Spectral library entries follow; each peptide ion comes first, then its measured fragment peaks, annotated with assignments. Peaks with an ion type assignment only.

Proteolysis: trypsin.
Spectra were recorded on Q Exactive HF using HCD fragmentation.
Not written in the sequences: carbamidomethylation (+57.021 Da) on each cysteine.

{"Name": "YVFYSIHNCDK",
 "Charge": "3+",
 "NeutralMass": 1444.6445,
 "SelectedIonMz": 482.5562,
 "data": [[110.072, 78, "immonium H"], [120.081, 302, "immonium F"], [129.102, 68, "y1-H2O"], [130.087, 55, "y1-NH3"], [136.076, 1000, "immonium Y"], [147.113, 74, "y1"], [219.149, 63, "int. VF-CO"], [223.108, 16, "int. YS-CO"], [235.144, 320, "a2"], [247.145, 20, "int. VF"], [251.103, 20, "int. YS"], [252.109, 27, "int. HN"], [262.140, 16, "y2"], [263.139, 30, "b2"], [283.144, 172, "int. FY-CO"], [311.139, 39, "int. FY"], [337.140, 56, "y5++"], [338.183, 19, "int. SIH"], [380.161, 40, "int. FYS-H2O"], [398.171, 29, "int. FYS"], [422.171, 28, "y3"], [437.198, 59, "y7++"], [518.729, 75, "y8++"], [527.168, 20, "int. HNCD"], [536.214, 95, "y4"], [592.265, 51, "y9++"], [656.249, 17, "y5-NH3"], [673.272, 172, "y5"], [786.358, 33, "y6"], [855.373, 19, "y7-H2O"], [873.388, 186, "y7"], [1036.455, 52, "y8"]]}
Confidence: 0.99

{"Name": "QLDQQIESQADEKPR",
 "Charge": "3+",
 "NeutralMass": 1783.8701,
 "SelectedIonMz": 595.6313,
 "data": [[101.072, 295, "a1"], [102.056, 180, "immonium E"], [175.119, 236, "y1"], [214.155, 695, "a2"], [215.139, 117, "int. IE-CO"], [216.098, 202, "int. SQ"], [224.140, 160, "b2-H2O"], [225.123, 251, "b2-NH3"], [242.150, 198, "b2"], [243.135, 174, "int. IE"], [244.093, 505, "int. DQ"], [256.153, 177, "y4-H2O++"], [257.125, 99, "int. QQ"], [272.172, 677, "y2"], [339.168, 115, "b3-H2O"], [340.151, 315, "b3-NH3"], [357.178, 203, "b3"], [358.191, 167, "y6++"], [372.151, 230, "int. DQQ"], [400.267, 333, "y3"], [413.707, 150, "y7-NH3++"], [465.736, 469, "y8++"], [467.227, 154, "b4-H2O"], [468.210, 202, "b4-NH3"], [485.237, 214, "b4"], [521.253, 341, "y9-H2O++"], [529.310, 597, "y4"], [530.258, 400, "y9++"], [586.798, 262, "y10++"], [589.631, 105, "precursor-H2O+++"], [589.961, 139, "precursor-NH3+++"], [613.294, 138, "b5"], [641.824, 183, "y11-H2O++"], [642.320, 266, "y11-NH3++"], [644.338, 744, "y5"], [706.347, 227, "y12-NH3++"], [708.369, 347, "b6-H2O"], [715.374, 1000, "y6"], [826.404, 128, "y7-NH3"], [837.412, 165, "b7-H2O"], [843.434, 404, "y7"], [924.444, 91, "b8-H2O"], [930.465, 946, "y8"], [1041.497, 147, "y9-H2O"], [1042.483, 95, "y9-NH3"], [1059.507, 711, "y9"], [1172.587, 277, "y10"]]}
Confidence: 0.99

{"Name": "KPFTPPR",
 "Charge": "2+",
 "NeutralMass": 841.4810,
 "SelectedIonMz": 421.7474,
 "data": [[120.081, 272, "immonium F"], [158.092, 53, "y1-NH3"], [175.119, 265, "y1"], [209.128, 58, "b2-NH3"], [226.155, 70, "b2"], [348.694, 106, "y6-H2O++"], [352.198, 105, "y3-NH3"], [355.213, 52, "b3-H2O"], [357.700, 205, "y6++"], [369.223, 171, "y3"], [412.741, 65, "precursor-H2O++"], [413.237, 69, "precursor-NH3++"], [470.271, 322, "y4"], [617.340, 487, "y5"], [714.393, 1000, "y6"]]}
Confidence: 0.99

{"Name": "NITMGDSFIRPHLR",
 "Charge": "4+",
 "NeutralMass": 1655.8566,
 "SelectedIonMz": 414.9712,
 "data": [[104.053, 90, "immonium M"], [120.080, 249, "immonium F"], [175.118, 217, "y1"], [200.138, 688, "a2"], [205.099, 297, "int. TM-CO"], [215.084, 25, "int. TM-H2O"], [228.133, 87, "b2"], [233.094, 38, "int. TM"], [260.086, 39, "int. GDS"], [261.659, 33, "y4++"], [288.201, 54, "y2"], [329.180, 30, "b3"], [339.710, 42, "y5++"], [396.251, 345, "y6++"], [469.785, 153, "y7++"], [504.296, 45, "y8-H2O++"], [504.788, 51, "y8-NH3++"], [513.301, 533, "y8++"], [522.312, 178, "y4"], [561.809, 23, "y9-H2O++"], [570.814, 116, "y9++"], [590.321, 60, "y10-H2O++"], [599.325, 1000, "y10++"], [661.387, 50, "y5-NH3"], [664.844, 224, "y11++"], [715.372, 40, "y12++"], [774.469, 53, "y6-NH3"]]}
Confidence: 0.99

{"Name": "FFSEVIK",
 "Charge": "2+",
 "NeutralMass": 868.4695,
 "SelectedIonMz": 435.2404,
 "data": [[120.080, 1000, "immonium F"], [129.102, 56, "y1-H2O"], [130.086, 56, "y1-NH3"], [147.112, 84, "y1"], [189.086, 16, "int. SE-CO"], [217.081, 87, "int. SE"], [235.107, 12, "int. FS"], [242.185, 14, "y2-H2O"], [260.196, 84, "y2"], [267.148, 201, "a2"], [295.143, 15, "b2"], [316.149, 136, "int. SEV"], [346.138, 27, "int. FSE-H2O"], [359.263, 38, "y3"], [364.148, 37, "int. FSE"], [429.232, 17, "int. SEVI"], [463.216, 35, "int. FSEV"], [488.307, 15, "y4"], [575.337, 196, "y5"], [704.395, 15, "y6-H2O"], [722.405, 118, "y6"]]}
Confidence: 0.99